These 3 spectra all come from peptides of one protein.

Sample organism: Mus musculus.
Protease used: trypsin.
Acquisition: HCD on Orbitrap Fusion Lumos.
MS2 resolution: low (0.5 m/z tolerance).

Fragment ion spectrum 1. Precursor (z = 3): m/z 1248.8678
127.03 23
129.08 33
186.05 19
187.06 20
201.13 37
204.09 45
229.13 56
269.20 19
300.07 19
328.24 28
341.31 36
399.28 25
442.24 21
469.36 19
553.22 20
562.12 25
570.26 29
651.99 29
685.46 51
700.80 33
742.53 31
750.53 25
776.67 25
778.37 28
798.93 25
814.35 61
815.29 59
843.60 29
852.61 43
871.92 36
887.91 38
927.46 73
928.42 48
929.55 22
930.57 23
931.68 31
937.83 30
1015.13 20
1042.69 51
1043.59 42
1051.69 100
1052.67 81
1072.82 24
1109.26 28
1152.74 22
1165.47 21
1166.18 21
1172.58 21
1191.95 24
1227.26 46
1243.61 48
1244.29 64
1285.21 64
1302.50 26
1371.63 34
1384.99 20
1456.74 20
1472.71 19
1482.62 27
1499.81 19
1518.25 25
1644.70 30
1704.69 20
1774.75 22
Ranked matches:
- GPQQDSDSDDGEALGGNPMVAGFQDDVDIEDQTHGK (prob. 0.99)
Fragment assignments: 127.03: a2, 129.08: y1-H2O, 186.05: y2-H2O, 187.06: y2-NH3, 204.09: y2, 341.31: y3, 442.24: y4, 553.22: y5-NH3, 570.26: y5, 651.99: b13^2, 685.46: y6, 750.53: y13^2, 814.35: y7, 852.61: y15^2, 887.91: y16^2, 927.46: y8, 928.42: y8 iso1, 930.57: b9, 937.83: y17^2, 1042.69: y9, 1043.59: y9 iso1, 1051.69: y19^2, 1165.47: y22^2, 1302.50: b13 or b26^2, 1371.63: y12, 1456.74: y28-H2O^2, 1472.71: b15, 1482.62: y13-NH3, 1499.81: y13, 1774.75: y16

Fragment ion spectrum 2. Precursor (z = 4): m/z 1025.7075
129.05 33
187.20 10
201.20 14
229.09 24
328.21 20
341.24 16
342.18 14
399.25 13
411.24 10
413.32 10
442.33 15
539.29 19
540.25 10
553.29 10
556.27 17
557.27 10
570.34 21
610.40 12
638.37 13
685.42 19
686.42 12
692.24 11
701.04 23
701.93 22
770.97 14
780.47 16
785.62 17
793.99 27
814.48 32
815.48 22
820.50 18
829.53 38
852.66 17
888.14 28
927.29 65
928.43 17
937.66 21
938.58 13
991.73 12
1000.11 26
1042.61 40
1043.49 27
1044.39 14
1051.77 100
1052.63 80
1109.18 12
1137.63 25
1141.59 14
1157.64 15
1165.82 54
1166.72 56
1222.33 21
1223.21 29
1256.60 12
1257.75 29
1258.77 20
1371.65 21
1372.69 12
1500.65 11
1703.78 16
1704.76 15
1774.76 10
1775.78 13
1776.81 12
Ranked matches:
- VGAKGPQQDSDSDDGEALGGNPMVAGFQDDVDIEDQTHGK (prob. 0.99)
Fragment assignments: 129.05: a2 or y1-H2O, 187.20: y2-NH3, 328.21: a4, 341.24: y3, 413.32: b5, 442.33: y4, 553.29: y5-NH3, 570.34: y5, 610.40: a7, 638.37: b7, 685.42: y6, 701.04: b14^2, 793.99: b16^2, 814.48: y7, 815.48: y7 iso1, 829.53: b17^2, 852.66: y15^2, 888.14: y16^2, 927.29: y8, 928.43: y8 iso1, 937.66: y17^2, 1000.11: b21^2, 1042.61: y9, 1043.49: y9 iso1, 1051.77: y19^2, 1141.59: y10, 1165.82: y22^2, 1222.33: y23^2, 1256.60: y11, 1257.75: y24^2, 1371.65: y12, 1372.69: y12 iso1, 1703.78: y15, 1704.76: y15 iso1, 1774.76: y16, 1775.78: y16 iso1

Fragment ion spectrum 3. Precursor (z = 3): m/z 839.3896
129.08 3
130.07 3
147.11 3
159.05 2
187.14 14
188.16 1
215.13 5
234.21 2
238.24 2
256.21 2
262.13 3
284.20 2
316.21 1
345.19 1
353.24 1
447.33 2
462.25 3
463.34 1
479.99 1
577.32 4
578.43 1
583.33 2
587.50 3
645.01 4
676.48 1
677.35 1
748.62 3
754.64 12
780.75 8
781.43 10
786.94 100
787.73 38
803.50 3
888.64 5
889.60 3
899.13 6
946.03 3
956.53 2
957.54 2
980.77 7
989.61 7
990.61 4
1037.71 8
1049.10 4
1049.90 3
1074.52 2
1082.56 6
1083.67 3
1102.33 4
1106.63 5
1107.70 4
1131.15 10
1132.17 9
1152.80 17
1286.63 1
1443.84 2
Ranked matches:
- GTPPWSDGLTTDDSERPQEGKDK (prob. 0.99)
Fragment assignments: 129.08: y1-H2O, 147.11: y1, 256.21: b3, 262.13: y2, 353.24: b4, 447.33: y4, 587.50: y10^2, 645.01: y11^2, 754.64: y20^3, 786.94: y21^3, 803.50: y14^2, 888.64: y16^2, 946.03: y17^2, 989.61: y18^2, 1082.56: y19^2, 1131.15: y20^2

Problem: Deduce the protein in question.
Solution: Rab-like protein 6 (Rabl6, Q5U3K5).

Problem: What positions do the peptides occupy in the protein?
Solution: VGAKGPQQDSDSDDGEALGGNPMVAGFQDDVDIEDQTHGK (427-466), GPQQDSDSDDGEALGGNPMVAGFQDDVDIEDQTHGK (431-466), GTPPWSDGLTTDDSERPQEGKDK (525-547).

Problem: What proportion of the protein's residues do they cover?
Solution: In residues: 63 of 725, or 9%.